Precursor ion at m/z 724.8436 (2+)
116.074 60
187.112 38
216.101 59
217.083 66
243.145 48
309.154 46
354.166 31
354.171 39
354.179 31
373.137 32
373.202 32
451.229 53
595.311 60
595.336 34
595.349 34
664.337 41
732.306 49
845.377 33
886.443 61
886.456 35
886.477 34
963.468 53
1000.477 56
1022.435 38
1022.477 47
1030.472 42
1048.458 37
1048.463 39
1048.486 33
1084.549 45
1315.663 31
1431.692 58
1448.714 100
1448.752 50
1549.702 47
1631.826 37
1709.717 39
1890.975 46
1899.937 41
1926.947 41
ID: GPAQQLSGFNTNQS (fairly high)
Precursor error: +2.4 ppm; Explained intensity: 23%; Cleavages seen: 4 of 13; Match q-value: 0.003; Organism: Homo sapiens; Residues whose order the peaks leave open: G1-Q4, Q5-L6, S7-F9, T11-S14
Peaks accounted for: y(2)-NH3 (217.083) | b(9) (886.443) | b(6) (595.311) | y(2)-H2O (216.101) | b(10) (1000.477) | b(11)-NH3 (1084.549) | b(7)-H2O (664.337) | b(4) (354.179)

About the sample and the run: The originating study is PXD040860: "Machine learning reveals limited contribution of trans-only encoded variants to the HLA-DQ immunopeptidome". Organism of origin: Homo sapiens. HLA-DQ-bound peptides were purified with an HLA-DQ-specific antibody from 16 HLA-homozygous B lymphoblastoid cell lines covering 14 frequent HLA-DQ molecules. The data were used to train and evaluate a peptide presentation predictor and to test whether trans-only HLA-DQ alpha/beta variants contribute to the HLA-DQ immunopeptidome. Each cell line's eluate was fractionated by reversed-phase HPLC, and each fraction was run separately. The spectra come from peptides that were not subjected to protease digestion. The mass spectrometer was TripleTOF 5600.